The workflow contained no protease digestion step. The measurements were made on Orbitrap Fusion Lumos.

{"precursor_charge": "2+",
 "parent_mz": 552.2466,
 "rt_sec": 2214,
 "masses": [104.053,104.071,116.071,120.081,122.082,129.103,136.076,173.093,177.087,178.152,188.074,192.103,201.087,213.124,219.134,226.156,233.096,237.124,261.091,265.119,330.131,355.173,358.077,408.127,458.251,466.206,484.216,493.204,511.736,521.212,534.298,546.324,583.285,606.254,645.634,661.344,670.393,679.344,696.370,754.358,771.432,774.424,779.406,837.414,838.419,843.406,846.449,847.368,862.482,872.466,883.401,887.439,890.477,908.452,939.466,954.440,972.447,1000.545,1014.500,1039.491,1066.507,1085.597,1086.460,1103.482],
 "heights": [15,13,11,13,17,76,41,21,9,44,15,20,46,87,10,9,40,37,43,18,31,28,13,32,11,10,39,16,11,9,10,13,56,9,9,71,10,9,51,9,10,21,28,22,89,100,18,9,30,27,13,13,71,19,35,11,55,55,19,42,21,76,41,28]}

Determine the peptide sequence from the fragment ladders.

The 2+ precursor ion, m/z 552.2466, has neutral mass 1102.479 Da.

y series, read from the C-terminus, starting from water plus a proton (19.018):
y(n) 355.173: +336.155 = a gap that this step does not resolve
y(n) 484.216: +129.043 = E
y(n) 583.285: +99.069 = V
y(n) 696.370: +113.085 = L/I
y(n) 843.406: +147.036 = M(+15.99)
y(n) 972.447: +129.041 = E
How far from the last y ion to MH+? 131.04 = M

The b series goes from the N-terminus, and its starting value is a proton (1.007):
b2 261.091: +260.084 = a gap consistent with E + M
b3 408.127: +147.036 = M(+15.99)
b4 521.212: +113.085 = L/I

Result: MEM(ox)LVE<336.155>, incomplete where a mass is shown. Leu and Ile weigh the same, so both are written L.

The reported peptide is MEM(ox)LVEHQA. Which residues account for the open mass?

Gap 336.155 -> HQA (336.155)
Calculated mass 1102.479 Da; observed 1102.479 Da.

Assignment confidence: 0.99
Interpreted peaks:
355.17,y3
484.22,y4
583.29,y5
696.37,y6
843.41,y7
972.45,y8
261.09,b2
408.13,b3
521.21,b4
201.09,y2-NH3
466.21,y4-H2O
679.34,y6-NH3
779.41,y7-CH4SO
908.45,y8-CH4SO
954.44,y8-H2O
233.10,a2
1103.48,prec
104.05,immonium M